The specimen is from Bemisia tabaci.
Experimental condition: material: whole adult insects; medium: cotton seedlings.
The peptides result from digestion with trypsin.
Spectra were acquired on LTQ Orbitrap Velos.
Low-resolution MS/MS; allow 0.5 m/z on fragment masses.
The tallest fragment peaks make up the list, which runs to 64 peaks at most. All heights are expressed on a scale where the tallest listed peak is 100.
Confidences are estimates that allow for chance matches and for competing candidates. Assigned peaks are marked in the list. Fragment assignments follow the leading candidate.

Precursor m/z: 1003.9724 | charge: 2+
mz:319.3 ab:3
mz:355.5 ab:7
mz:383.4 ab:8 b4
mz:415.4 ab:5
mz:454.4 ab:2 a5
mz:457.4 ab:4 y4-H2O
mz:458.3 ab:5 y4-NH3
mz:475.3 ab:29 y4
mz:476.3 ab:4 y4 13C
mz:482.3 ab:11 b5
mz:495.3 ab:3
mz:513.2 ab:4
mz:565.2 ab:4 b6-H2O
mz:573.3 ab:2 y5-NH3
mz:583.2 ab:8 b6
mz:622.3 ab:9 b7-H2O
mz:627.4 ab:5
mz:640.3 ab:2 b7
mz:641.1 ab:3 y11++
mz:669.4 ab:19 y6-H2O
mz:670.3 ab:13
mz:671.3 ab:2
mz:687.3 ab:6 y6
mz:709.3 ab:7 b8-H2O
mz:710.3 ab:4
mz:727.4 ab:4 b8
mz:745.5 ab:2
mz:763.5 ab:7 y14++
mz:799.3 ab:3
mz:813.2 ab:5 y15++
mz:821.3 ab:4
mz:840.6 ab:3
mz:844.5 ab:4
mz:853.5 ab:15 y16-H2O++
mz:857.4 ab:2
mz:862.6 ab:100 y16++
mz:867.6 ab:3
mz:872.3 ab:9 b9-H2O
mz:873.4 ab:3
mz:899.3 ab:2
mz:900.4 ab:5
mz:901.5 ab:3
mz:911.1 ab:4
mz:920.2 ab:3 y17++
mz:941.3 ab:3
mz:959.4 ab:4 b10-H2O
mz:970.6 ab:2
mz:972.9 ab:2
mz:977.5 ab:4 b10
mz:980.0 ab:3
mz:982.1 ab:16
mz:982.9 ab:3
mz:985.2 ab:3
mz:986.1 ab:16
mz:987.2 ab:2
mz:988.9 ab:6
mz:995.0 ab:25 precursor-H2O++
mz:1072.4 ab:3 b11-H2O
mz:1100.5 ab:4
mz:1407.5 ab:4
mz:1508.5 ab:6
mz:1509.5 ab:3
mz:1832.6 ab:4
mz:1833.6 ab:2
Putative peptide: [Gln->pyro-Glu]-QGDVVTGSYSLTEPDGSRR - confident
Modifications: cyclisation to pyroglutamate on the N-terminus
Monoisotopic mass: 2005.9341 Da
Error: -1.9 ppm
Intensity explained: 65%
Backbone bonds with an ion: 10 of 18
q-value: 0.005
Species: Bemisia tabaci
Order taken from the database: Q1-G2, Y9-S10, L11-E13, P14-D15, G16-R19